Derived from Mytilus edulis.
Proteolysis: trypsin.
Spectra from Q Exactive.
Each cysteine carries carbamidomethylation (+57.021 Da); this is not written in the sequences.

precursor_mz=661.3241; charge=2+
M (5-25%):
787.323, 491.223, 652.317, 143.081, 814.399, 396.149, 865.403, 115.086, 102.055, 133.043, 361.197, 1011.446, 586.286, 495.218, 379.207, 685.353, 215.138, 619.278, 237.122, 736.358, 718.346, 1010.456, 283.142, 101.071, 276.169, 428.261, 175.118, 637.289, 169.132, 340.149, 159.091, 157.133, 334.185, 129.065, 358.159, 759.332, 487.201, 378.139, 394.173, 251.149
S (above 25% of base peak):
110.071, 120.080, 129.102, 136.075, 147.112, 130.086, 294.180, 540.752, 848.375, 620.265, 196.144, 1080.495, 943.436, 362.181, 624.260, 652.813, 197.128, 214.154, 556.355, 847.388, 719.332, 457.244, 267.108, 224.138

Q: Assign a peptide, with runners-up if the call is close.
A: QLHEEVEYFK 0.99

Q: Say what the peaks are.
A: 147.112 [y1 +K], 294.180 [y2 +F], 457.244 [y3 +Y], 586.286 [y4 +E], 685.353 [y5 +V], 814.399 [y6 +E], 943.436 [y7 +E], 1080.495 [y8 +H], 540.752 [y8 2+], 379.207 [b3 +QLH], 637.289 [b5 +EE], 736.358 [b6 +V], 865.403 [b7 +E], 129.102 [y1-H2O], 130.086 [y1-NH3], 276.169 [y2-H2O], 224.138 [b2-H2O], 361.197 [b3-H2O], 362.181 [b3-NH3], 491.223 [b4-NH3], 619.278 [b5-H2O], 620.265 [b5-NH3], 718.346 [b6-H2O], 719.332 [b6-NH3], 847.388 [b7-H2O], 848.375 [b7-NH3], 1010.456 [b8-H2O], 1011.446 [b8-NH3], 101.071 [a1], 214.154 [a2], 652.317 [prec-H2O 2+], 652.813 [prec-NH3 2+], 251.149 [internal-LH], 267.108 [internal-HE], 340.149 [internal-EEV-H2O], 358.159 [internal-EEV], 378.139 [internal-HEE-H2O], 396.149 [internal-HEE], 487.201 [internal-EEVE], 495.218 [internal-HEEV], 102.055 [E immonium], 110.071 [H immonium], 120.080 [F immonium], 136.075 [Y immonium]

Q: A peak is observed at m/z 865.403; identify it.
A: The annotation at m/z 865.403 is b7, which stands for the first 7 residues (QLHEEVE), charge 1+.

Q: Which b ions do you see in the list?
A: b3, b5, b6 and b7.

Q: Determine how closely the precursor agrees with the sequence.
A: The deviation from the calculated m/z of 661.3248 is -1.0 ppm.

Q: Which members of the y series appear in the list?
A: y1, y2, y3, y4, y5, y6, y7 and y8.